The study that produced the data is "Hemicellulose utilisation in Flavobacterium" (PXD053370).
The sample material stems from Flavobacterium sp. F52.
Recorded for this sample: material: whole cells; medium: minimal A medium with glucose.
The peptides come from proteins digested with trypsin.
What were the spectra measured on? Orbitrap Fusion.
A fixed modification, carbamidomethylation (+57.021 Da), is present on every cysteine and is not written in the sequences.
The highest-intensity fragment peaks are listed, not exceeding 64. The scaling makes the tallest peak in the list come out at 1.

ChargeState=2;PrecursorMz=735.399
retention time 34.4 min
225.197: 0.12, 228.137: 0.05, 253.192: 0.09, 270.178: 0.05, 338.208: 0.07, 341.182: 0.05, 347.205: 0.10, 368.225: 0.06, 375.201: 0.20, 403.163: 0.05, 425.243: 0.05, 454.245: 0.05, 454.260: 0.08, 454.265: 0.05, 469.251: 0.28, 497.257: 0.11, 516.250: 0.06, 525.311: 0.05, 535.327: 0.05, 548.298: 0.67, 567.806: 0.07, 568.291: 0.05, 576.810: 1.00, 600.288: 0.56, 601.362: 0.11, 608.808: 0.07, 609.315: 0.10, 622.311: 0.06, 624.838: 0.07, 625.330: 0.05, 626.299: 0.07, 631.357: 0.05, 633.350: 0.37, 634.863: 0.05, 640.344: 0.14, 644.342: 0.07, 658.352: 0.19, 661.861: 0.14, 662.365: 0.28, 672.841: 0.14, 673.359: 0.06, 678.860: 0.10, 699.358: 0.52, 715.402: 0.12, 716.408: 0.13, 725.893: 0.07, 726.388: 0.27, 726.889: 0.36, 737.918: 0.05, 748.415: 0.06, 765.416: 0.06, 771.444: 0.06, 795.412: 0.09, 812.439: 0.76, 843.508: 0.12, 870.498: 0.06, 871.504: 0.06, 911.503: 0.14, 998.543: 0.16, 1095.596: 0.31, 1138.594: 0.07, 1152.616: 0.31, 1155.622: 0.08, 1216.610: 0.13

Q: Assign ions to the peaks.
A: 469.251 [y4] | 600.288 [y5] | 699.358 [y6] | 812.439 [y7] | 911.503 [y8] | 998.543 [y9] | 1095.596 [y10] | 548.298 [y10(2+)] | 1152.616 [y11] | 576.810 [y11(2+)] | 633.350 [y12(2+)] | 661.861 [y13(2+)] | 375.201 [b4] | 658.352 [b7] | 771.444 [b8] | 870.498 [b9] | 1138.594 [b11] | 795.412 [y7-17] | 567.806 [y11-18(2+)] | 568.291 [y11-17(2+)] | 454.245 [b5-18] | 640.344 [b7-18] | 624.838 [b12-18(2+)] | 625.330 [b12-17(2+)] | 347.205 [a4] | 726.388 [precursor-18(2+)] | 726.889 [precursor-17(2+)] | 341.182 [GPSV internal] | 871.504 [b9 iso1]

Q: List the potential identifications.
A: {"FGIGPSVLVMHQGK": 0.99}